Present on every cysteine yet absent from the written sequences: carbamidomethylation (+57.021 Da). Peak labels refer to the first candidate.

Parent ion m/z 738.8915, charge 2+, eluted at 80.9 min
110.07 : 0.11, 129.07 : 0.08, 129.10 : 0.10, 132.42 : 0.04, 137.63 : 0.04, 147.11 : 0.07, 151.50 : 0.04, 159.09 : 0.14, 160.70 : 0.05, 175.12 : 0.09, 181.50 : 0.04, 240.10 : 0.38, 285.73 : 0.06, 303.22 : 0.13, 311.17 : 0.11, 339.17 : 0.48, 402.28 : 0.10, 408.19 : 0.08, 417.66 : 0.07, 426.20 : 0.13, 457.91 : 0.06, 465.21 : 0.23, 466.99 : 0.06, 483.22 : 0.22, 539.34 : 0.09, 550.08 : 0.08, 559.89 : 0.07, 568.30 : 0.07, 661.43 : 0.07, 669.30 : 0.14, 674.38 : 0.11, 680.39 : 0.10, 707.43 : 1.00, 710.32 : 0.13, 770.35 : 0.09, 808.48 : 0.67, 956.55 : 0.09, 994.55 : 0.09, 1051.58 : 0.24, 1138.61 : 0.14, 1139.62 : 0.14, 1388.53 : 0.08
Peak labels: 147.11 = y1 +K; 303.22 = y2 +R; 402.28 = y3 +V; 539.34 = y4 +H; 707.43 = y6 +PA; 808.48 = y7 +T; 994.55 = y8 +W; 1051.58 = y9 +G; 1138.61 = y10 +S; 240.10 = b2 +(pyro)-QQ; 339.17 = b3 +V; 426.20 = b4 +S; 483.22 = b5 +G; 669.30 = b6 +W; 770.35 = b7 +T; 129.10 = y1-H2O; 674.38 = y12-H2O^2+; 408.19 = b4-H2O; 465.21 = b5-H2O; 311.17 = a3; 110.07 = imm. H; 159.09 = imm. W; 1139.62 = y10 iso1
Call: (pyro)-QQVSGWTPAHVRK, 0.99
PTMs: cyclisation to pyroglutamate on the N-terminus; Molecular formula: C66H101N21O18; Calculated monoisotopic mass: 1475.7633 Da; Precursor mass error: +3.5 ppm; Protein match: Ribonuclease P protein subunit p38 (RPP38, P78345); Position in protein: 99-111; Taxon: Homo sapiens; Observed mass: 1475.768 Da; Order taken from the database: Q1-Q2, P8-A9

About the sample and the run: Sample origin: Homo sapiens. Sample details: strain: HEK293T; material: cells; method: Q Exactive, data-dependent MS/MS. The protease here was trypsin. Method used for fragmentation: HCD.